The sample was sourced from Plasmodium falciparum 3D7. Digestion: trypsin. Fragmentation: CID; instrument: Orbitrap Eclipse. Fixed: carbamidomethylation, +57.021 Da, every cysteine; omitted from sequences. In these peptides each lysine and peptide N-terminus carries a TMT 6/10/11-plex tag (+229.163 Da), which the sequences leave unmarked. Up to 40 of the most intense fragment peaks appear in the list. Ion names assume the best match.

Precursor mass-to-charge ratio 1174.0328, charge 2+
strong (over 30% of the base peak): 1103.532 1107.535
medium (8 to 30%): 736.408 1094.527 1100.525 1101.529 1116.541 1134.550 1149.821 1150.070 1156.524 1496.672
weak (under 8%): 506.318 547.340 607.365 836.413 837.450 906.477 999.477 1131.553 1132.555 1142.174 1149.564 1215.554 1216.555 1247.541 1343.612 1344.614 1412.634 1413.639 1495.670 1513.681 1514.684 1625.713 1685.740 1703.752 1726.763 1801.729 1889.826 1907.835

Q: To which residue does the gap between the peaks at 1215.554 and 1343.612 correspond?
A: Taking the difference yields 128.058, in agreement with glutamine (Q), residue mass 128.059.

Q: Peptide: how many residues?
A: Residue count: 15.

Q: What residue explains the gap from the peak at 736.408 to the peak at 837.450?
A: The match is threonine (T): gap 101.042, residue mass 101.048.

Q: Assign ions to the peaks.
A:
506.32: b2
547.34: y3
607.37: b3
736.41: b4
836.41: y5
837.45: b5
906.48: b6-H3PO4
999.48: y6
1100.53: y7
1101.53: y7 M+1
1149.56: b8-H3PO4
1215.55: y8
1216.56: y8 M+1
1247.54: b8
1343.61: y9
1344.61: y9 M+1
1412.63: y10-H3PO4
1513.68: y11-H3PO4

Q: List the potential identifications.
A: IYTETS(ph)QDTYCEGNK (very high, 99%)

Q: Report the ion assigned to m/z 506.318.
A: m/z 506.318: b2, the first 2 residues (IY), charge 1+.